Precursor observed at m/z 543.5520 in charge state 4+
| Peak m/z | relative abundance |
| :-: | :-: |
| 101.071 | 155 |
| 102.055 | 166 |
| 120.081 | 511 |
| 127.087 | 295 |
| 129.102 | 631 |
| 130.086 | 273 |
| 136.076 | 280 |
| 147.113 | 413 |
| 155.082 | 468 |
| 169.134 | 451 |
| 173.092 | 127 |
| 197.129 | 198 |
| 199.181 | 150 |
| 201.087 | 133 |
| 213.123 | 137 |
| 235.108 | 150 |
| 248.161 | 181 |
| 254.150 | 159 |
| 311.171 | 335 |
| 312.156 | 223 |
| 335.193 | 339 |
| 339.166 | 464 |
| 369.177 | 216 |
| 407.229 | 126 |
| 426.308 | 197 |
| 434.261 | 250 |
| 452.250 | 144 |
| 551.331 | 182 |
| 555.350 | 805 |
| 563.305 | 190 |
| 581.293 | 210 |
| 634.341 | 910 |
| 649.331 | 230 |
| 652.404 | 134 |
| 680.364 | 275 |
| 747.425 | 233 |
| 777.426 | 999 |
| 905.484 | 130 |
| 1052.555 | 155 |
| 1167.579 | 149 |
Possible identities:
#1 KVVVEPVGPVDFQPETFRK, 0.99
PTMs: none
Monoisotopic mass: 2170.1786 Da
Precursor error: +0.1 ppm
Explained intensity: 47%
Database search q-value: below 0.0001
Species: Mus musculus
Explained peaks: y1 at 147.11 | y4 at 551.33 | y6 at 777.43 | y7 at 905.48 | y8 at 1052.56 | y9 at 1167.58 | b4 at 426.31 | b5 at 555.35 | b6 at 652.40 | y1-H2O at 129.10 | y1-NH3 at 130.09 | internal PVG at 254.15 | internal PVD at 312.16 | internal GPVD at 369.18 | imm(Q) at 101.07 | imm(E) at 102.06 | imm(F) at 120.08

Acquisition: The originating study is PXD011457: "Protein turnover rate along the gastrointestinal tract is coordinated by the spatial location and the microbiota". This one is from Mus musculus. Digestion: trypsin. Ions fragmented via HCD.